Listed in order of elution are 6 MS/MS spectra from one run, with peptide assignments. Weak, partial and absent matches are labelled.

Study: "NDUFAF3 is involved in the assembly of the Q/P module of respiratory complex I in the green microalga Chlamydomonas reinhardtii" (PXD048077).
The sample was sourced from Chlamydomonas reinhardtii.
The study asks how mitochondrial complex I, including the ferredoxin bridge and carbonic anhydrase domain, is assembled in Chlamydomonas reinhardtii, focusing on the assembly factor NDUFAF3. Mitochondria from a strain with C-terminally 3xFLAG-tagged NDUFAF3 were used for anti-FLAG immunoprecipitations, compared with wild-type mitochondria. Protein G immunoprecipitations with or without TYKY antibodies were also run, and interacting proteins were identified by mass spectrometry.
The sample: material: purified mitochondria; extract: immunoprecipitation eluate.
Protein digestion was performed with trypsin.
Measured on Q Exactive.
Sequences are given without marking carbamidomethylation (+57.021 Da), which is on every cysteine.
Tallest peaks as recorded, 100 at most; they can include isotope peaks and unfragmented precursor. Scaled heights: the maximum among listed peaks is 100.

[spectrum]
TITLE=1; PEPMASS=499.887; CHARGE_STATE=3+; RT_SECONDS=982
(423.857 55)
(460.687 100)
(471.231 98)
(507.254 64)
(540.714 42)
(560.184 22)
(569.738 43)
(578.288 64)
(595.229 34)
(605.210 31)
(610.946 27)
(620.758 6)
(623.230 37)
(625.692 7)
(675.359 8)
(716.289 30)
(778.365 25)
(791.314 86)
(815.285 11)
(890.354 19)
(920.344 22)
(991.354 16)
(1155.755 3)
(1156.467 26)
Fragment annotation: 791.314 b_8+, 578.288 y_6+, 507.254 y_5+, 623.230 b_6+, 595.229 a_6+, 605.210 b_6-H2O+, 778.365 y_8+, 920.344 b_9+
Suggested sequence: DLSPDAPAEASTSGR with an aluminium ion in place of three protons (+23.958 Da) (unlocalised)
Conf.: 40%
Not ruled out: nothing close
Precursor neutral mass: 1496.639 Da

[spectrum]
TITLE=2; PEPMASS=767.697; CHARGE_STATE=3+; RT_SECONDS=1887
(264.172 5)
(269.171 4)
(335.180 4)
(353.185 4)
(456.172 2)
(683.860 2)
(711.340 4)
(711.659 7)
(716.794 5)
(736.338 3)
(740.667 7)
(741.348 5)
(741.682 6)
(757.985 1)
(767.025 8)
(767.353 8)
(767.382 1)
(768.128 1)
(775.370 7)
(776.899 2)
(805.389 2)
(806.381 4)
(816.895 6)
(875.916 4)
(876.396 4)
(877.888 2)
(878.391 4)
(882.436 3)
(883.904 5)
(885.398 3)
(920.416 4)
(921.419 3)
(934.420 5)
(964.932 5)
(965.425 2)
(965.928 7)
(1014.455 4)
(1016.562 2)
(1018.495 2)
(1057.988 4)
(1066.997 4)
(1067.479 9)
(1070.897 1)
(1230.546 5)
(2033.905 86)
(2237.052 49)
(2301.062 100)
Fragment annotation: nothing assigned
Suggested sequence: no peptide assigned
Precursor neutral mass: 2300.069 Da

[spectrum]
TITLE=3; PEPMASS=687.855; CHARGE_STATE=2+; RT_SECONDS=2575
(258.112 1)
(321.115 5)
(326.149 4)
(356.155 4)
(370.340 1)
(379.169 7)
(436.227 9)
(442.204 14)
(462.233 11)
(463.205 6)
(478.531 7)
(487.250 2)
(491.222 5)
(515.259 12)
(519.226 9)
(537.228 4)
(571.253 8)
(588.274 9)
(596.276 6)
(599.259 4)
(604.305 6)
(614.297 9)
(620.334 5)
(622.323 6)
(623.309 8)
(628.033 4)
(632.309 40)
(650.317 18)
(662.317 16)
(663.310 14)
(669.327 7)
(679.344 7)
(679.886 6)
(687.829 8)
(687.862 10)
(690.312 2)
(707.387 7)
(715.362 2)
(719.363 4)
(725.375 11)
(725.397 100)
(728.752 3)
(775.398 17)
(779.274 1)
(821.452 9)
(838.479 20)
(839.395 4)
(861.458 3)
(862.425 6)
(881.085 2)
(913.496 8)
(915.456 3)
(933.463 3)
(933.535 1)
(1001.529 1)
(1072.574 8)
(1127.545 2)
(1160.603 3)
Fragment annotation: 725.397 y_7+, 632.309 b_7-H2O+, 838.479 y_8+, 650.317 b_7+, 515.259 y_5+, 519.226 b_6-H2O+, 821.452 y_8-NH3+, 1072.574 y_10+, 707.387 y_7-H2O+, 679.344 prec-NH3++, 622.323 a_7+, 537.228 b_6+, 356.155 b_5-H2O+, 1001.529 y_9+
Suggested sequence: GTGSAYLPLPGDAR
Conf.: 90%
Not ruled out: nothing close
Share of listed intensity explained: 48%
Bonds covered: 5 of 13
Protein's organism: Chlamydomonas reinhardtii
Precursor neutral mass: 1373.695 Da

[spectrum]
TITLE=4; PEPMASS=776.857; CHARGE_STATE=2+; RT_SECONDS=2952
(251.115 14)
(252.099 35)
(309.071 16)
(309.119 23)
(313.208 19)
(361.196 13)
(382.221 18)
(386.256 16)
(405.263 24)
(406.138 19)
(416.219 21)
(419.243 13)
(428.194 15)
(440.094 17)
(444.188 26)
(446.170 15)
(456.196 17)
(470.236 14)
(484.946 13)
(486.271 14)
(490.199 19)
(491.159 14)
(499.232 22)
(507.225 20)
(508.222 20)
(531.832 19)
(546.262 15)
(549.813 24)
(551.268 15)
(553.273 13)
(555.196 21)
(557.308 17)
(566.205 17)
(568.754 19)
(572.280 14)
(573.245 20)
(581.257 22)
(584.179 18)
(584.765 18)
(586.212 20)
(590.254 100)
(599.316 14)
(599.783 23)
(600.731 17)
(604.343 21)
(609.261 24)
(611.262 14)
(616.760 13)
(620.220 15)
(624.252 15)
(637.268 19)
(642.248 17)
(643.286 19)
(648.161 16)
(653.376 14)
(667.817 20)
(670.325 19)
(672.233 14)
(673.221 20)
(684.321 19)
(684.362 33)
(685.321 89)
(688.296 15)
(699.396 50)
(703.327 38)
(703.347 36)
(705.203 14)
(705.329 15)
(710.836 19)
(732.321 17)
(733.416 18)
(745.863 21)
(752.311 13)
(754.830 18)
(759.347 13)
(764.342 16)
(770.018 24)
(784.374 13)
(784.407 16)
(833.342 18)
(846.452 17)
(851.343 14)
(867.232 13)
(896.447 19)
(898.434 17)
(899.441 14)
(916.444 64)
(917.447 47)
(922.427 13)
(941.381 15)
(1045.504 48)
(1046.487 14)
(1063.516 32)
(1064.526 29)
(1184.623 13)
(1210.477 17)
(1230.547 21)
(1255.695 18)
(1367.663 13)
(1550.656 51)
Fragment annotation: 590.254 y_5+, 685.321 y_6-H2O+, 916.444 y_8+, 1045.504 y_9-H2O+, 917.447 y_8+ 13C, 703.327 y_6+, 252.099 b_3-H2O+, 1063.516 y_9+, 1064.526 y_9+ 13C, 309.119 b_4-H2O+, 490.199 b_5+, 637.268 b_6+, 684.321 y_12-NH3++, 833.342 b_8-NH3+, 898.434 y_8-H2O+, 784.407 y_7-H2O+, 1046.487 y_9-NH3+, 899.441 y_8-H2O+ 13C
Suggested sequence: N(-17.03)ATGYFNVLNDEGR
Conf.: 35%
Not ruled out: nothing close
Precursor neutral mass: 1551.699 Da

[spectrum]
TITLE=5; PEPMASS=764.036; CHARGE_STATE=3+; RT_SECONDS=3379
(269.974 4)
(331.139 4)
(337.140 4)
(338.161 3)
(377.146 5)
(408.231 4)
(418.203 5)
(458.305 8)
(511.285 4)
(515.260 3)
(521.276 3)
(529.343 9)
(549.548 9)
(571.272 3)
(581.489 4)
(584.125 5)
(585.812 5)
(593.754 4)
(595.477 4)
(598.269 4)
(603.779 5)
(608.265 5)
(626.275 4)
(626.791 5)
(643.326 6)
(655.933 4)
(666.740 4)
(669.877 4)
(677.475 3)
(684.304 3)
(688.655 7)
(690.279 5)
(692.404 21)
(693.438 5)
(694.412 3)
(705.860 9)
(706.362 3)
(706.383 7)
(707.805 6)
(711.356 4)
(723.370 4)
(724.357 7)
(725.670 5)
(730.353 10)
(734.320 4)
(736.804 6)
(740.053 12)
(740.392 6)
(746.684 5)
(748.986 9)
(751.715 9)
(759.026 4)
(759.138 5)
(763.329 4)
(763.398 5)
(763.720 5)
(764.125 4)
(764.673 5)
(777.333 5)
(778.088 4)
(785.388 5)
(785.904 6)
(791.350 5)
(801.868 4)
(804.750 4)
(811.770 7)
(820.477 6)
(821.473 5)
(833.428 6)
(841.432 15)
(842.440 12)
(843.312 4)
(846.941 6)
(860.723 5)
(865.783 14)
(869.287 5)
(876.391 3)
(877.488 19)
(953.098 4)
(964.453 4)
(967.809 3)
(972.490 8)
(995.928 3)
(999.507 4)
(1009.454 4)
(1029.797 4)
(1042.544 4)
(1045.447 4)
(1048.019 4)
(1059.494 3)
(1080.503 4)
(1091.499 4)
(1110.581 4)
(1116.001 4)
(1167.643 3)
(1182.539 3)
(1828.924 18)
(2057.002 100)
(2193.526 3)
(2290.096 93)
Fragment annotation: 692.404 y_6+, 877.488 y_8+, 1828.924 y_15+, 841.432 y_14++, 730.353 y_18+++, 529.343 y_5+, 458.305 y_4+, 972.490 y_16++, 820.477 y_7+, 821.473 y_7+ 13C
Suggested sequence: TMNN(+0.98)FLDREQYGQYALAVR
Conf.: 60%
Not ruled out: TMNNFLDREQ(+0.98)YGQYALAVR, probability 20%; TMN(+0.98)NFLDREQYGQYALAVR, probability 15%
Protein's organism: Homo sapiens
Precursor neutral mass: 2289.086 Da

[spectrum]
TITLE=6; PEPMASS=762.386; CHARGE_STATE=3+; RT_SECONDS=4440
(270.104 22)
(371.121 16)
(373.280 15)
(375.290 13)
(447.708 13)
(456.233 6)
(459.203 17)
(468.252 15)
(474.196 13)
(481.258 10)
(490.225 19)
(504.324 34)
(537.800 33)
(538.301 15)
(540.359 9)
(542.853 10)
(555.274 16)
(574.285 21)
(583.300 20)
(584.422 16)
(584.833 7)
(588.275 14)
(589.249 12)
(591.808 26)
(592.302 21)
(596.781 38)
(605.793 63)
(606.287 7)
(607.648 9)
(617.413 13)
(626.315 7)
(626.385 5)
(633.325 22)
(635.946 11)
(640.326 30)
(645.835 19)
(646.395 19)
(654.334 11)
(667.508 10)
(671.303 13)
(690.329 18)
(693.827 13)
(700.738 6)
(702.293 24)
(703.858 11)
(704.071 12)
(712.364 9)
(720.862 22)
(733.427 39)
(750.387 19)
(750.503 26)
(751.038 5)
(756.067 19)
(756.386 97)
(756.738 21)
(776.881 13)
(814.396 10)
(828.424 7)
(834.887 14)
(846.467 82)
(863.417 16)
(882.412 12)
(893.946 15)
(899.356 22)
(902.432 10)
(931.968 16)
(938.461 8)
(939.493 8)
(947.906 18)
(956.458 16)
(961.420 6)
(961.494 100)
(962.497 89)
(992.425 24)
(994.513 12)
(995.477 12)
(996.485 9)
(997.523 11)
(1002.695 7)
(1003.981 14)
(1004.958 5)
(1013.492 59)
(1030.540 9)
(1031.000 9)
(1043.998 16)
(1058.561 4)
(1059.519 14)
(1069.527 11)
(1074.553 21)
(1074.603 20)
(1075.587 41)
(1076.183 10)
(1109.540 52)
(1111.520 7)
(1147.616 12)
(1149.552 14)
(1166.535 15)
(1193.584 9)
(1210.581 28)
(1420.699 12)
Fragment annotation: 961.494 y_8+, 756.386 prec-NH3+++, 962.497 y_8+ 13C, 846.467 y_7+, 605.793 b_11++, 1109.540 b_10+, 596.781 b_11-H2O++, 504.324 y_4+, 537.800 y_9++, 1210.581 b_11+, 1074.603 y_9+, 645.835 y_11++, 756.067 prec-H2O+++, 555.274 b_10++, 956.458 b_17++, 538.301 y_9++ 13C, 373.280 y_3+, 1003.981 b_18-H2O++, 776.881 b_14++, 617.413 y_5+, 882.412 b_16-NH3++, 994.513 b_9+, 1420.699 b_13-H2O+, 1069.527 b_19++, 481.258 y_8++, 1193.584 b_11-NH3+
Suggested sequence: IITHPNFNGN(+0.98)TLDNDIMLIK at M+1
Conf.: 45%
Not ruled out: IITHPN(+0.98)FNGNTLDNDIMLIK at M+1, probability 5%
Precursor neutral mass: 2284.136 Da (M+1 peak)